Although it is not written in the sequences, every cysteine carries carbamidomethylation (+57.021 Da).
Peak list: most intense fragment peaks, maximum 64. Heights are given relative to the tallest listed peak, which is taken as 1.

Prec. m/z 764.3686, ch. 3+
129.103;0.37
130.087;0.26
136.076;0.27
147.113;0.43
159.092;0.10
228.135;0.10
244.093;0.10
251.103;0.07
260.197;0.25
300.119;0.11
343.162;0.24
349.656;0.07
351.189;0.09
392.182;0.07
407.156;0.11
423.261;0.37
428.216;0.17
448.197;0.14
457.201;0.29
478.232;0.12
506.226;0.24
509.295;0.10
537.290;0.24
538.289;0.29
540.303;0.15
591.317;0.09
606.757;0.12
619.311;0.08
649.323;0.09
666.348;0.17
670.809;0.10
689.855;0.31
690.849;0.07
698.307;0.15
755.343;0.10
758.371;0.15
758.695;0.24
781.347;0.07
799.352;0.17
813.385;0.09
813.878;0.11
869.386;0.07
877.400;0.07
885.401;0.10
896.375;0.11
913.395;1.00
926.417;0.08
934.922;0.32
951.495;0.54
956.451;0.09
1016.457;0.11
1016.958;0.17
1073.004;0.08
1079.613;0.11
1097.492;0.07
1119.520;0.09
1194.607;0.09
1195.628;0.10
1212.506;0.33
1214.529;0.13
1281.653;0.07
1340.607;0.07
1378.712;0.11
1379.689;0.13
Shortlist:
1) RGHSVCTN(+0.98)PSDKWVQDYIK (confidence 99%)
Modified residues: deamidation on N8
Molecular formula: C99H151N29O32S
Bonds covered: 12 of 18
Protein: C-C motif chemokine 14 (CCL14, Q16627)
Position in protein: 70-88
Observed mass: 2290.084 Da
Residues whose order the peaks leave open: R1-H3, S4-V5, C6-N8, W13-V14
Peak annotations:
147.113 y1
260.197 y2
423.261 y3
538.289 y4
666.348 y5
951.495 y7
540.303 y8++
1194.607 y9
1281.653 y10
1378.712 y11
689.855 y11++
351.189 b3
537.290 b5
913.395 b8
457.201 b8++
1097.492 b10
1212.506 b11
606.757 b11++
1340.607 b12
670.809 b12++
813.385 b14++
877.400 b15++
934.922 b16++
1016.457 b17++
1073.004 b18++
129.103 y1-H2O
130.087 y1-NH3
649.323 y5-NH3
869.386 y14-NH3++
781.347 b7-NH3
896.375 b8-NH3
448.197 b8-H2O++
755.343 b13-NH3++
926.417 b16-NH3++
509.295 a5
885.401 a8
758.371 precursor-H2O+++
758.695 precursor-NH3+++
228.135 int(VQ)
244.093 int(QD)
300.119 int(N(+0.98)PS)
343.162 int(VQD)
392.182 int(DYI)
407.156 int(QDY)
428.216 int(PSDK)
506.226 int(VQDY)
136.076 Y immonium
159.092 W immonium
1016.958 b17++ 13C

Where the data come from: The sample analysed here came from Homo sapiens. Enzyme used for proteolysis: trypsin. Fragmentation was carried out by HCD.